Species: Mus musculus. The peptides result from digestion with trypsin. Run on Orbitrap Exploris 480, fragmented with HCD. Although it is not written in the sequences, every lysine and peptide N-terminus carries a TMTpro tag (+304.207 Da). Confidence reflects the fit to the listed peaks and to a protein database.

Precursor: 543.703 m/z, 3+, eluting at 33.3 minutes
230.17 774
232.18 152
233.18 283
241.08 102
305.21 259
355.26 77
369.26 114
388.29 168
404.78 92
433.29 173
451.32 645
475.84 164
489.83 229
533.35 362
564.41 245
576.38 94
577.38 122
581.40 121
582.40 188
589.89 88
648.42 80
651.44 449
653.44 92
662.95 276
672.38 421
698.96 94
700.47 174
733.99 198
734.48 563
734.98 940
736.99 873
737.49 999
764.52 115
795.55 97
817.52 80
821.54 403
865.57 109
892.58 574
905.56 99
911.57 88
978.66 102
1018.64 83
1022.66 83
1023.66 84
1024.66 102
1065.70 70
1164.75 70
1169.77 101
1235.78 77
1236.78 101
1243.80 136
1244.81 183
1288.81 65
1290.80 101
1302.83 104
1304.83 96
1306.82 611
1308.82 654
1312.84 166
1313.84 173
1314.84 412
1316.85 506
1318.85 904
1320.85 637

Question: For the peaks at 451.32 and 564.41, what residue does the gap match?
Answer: Peak-to-peak difference 113.09; matches leucine or isoleucine (L/I), residue mass 113.08.

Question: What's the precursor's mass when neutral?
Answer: Take the m/z, subtract 1.00728, multiply what remains by 3, and you get 1628.087 Da.

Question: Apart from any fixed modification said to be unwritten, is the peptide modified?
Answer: No.

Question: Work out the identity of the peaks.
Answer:
y1: 451.32
y2: 564.41
y3: 651.44
y4: 764.52
y5: 821.54
y6: 892.58
b1^2: 369.26
b2^2: 404.78
b3: 865.57
b3^2: 433.29
b4: 978.66
b4^2: 489.83
b5: 1065.70
b5^2: 533.35
b6^2: 589.89
intact tag: 305.21

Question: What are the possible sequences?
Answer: KAGLSLK (prob. 99%)

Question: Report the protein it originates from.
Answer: 3-ketoacyl-CoA thiolase, mitochondrial (Acaa2, Q8BWT1), residues 306 to 312.